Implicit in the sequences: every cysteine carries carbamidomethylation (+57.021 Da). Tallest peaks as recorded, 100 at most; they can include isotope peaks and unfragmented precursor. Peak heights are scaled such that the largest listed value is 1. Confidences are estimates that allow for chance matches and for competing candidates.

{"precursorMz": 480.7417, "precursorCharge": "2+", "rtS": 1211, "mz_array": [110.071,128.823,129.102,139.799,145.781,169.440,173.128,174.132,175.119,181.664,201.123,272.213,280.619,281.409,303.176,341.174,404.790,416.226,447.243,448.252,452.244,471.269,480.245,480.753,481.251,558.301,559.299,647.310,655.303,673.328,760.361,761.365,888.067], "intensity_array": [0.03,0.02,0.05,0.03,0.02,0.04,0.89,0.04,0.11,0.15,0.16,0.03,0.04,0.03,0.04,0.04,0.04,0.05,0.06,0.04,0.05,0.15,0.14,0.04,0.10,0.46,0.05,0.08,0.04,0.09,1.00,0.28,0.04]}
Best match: TVSDSPAQR [99%]
Modified residues: none | Chemical formula: C38H65N13O16 | Matched intensity: 74% | Protein match: Probable phosphatase Rv3661 (Rv3661, P9WGJ1) | Measured neutral mass: 959.469 Da | Order taken from the database: T1-V2, P6-A7
Ions assigned: 175.119 (y1) | 303.176 (y2) | 471.269 (y4) | 558.301 (y5) | 673.328 (y6) | 760.361 (y7) | 201.123 (b2) | 173.128 (a2) | 174.132 (a2 iso1) | 559.299 (y5 iso1) | 761.365 (y7 iso1)

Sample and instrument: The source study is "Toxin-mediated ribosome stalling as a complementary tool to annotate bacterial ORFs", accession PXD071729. The sample is from Mycobacterium tuberculosis H37Rv. The peptides come from proteins digested with trypsin. Which instrument? Orbitrap Eclipse.